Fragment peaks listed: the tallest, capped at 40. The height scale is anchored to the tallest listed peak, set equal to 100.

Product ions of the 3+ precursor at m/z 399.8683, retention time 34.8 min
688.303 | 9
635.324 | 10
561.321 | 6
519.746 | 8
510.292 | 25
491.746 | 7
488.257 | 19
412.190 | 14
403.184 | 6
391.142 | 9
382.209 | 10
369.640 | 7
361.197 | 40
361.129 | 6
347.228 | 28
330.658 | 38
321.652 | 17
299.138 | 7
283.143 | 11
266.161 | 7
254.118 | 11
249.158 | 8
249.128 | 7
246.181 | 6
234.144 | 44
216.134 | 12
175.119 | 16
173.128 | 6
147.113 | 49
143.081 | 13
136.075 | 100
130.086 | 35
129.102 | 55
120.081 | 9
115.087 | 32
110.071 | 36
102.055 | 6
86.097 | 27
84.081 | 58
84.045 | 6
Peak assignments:
147.113	y1 +K
234.144	y2 +S
347.228	y3 +L
510.292	y4 +Y
266.161	b2 +HK
688.303	b6
129.102	y1-18
130.086	y1-17
216.134	y2-18
254.118	b5-18(2+)
84.081	Imm-K-17
86.097	Imm-L/I
110.071	Imm-H
136.075	Imm-Y
Peptide: HKDGSYYLSK, probability 0.99
Modifications: none; Formula: C54H80N14O17; Theoretical neutral mass: 1196.5826 Da; Error: +0.4 ppm; Backbone bonds with an ion: 5 of 9; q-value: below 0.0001; Species: Saccharomyces cerevisiae; Measured neutral mass: 1196.583 Da; Residues the ladder does not order: H1-K2, D3-Y6

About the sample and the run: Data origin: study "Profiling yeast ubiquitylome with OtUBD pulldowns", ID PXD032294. The sample analysed here came from Saccharomyces cerevisiae. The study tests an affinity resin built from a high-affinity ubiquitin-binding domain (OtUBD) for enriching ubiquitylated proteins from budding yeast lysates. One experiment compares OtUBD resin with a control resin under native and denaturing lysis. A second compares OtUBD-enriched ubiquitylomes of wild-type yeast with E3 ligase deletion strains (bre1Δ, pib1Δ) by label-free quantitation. Sample conditions: material: whole cell lysate, affinity pulldown eluate; medium: YPD; time: mid-exponential phase. Protease: trypsin. Analysis was carried out on Q Exactive.